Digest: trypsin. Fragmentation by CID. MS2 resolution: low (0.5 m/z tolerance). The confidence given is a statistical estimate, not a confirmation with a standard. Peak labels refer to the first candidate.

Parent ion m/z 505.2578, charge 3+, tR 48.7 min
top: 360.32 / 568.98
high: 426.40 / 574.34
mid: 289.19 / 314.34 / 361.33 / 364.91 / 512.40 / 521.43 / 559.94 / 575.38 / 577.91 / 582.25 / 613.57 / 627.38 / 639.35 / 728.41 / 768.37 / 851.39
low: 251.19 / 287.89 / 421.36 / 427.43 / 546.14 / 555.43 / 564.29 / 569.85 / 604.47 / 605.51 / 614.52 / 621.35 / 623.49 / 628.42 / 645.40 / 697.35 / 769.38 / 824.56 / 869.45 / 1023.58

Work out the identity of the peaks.
289.19 -> y2 | 360.32 -> y3 | 574.34 -> y5 | 287.89 -> y5(2+) | 645.40 -> y6 | 251.19 -> b2 | 582.25 -> b5 | 639.35 -> b6 | 768.37 -> b7 | 869.45 -> b8 | 521.43 -> b10(2+) | 577.91 -> b11(2+) | 613.57 -> b12(2+) | 627.38 -> y6-18 | 728.41 -> y7-18 | 364.91 -> y7-18(2+) | 623.49 -> y12-18(2+) | 564.29 -> b5-18 | 621.35 -> b6-18 | 851.39 -> b8-18 | 426.40 -> b8-18(2+) | 1023.58 -> b10-18 | 512.40 -> b10-18(2+) | 568.98 -> b11-18(2+) | 604.47 -> b12-18(2+) | 361.33 -> y3 iso1 | 575.38 -> y5 iso1 | 628.42 -> y6-18 iso1 | 769.38 -> b7 iso1

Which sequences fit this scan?
1) HLETTGETATLANR	0.99

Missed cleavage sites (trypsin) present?
None.

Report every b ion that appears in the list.
b2, b5, b6, b7, b8, b10, b11 and b12.

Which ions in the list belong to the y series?
y2, y3, y5 and y6.